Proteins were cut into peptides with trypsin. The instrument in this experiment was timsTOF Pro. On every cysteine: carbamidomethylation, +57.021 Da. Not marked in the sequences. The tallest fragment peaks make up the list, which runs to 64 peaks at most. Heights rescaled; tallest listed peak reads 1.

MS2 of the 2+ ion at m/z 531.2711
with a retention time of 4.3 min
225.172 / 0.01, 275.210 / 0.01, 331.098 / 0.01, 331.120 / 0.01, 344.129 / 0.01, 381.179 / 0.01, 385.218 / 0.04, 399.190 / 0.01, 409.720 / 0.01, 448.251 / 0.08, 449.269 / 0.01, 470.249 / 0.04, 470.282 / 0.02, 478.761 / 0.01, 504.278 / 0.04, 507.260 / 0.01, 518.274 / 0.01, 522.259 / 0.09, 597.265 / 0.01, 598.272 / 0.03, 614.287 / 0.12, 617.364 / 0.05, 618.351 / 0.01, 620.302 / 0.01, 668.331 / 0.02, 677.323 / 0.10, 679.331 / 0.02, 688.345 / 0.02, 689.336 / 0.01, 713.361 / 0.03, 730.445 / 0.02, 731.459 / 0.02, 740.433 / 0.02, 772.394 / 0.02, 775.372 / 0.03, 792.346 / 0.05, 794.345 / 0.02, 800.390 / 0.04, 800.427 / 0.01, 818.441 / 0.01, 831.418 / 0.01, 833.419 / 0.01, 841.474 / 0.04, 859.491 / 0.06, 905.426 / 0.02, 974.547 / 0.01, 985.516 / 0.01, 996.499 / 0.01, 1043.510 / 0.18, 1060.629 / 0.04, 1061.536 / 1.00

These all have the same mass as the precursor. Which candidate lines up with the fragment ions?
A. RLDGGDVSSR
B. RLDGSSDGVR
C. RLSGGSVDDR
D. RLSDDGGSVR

Candidate A.

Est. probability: 99%
Explained peaks: b3 at 385.218 | y4 at 448.251 | parent-H2O 2+ at 522.259 | b6-NH3 at 597.265 | b6 at 614.287 | y6 at 620.302 | y7 at 677.323 | b7 at 713.361 | a8 at 772.394 | y8 at 792.346 | b8 at 800.390 | y9 at 905.426 | parent at 1061.536
Probably mixed in: SNELINDKK (2+), giving y2 at 275.210 | y4 at 504.278 | y5 at 617.364 | y6 at 730.445 | y7 at 859.491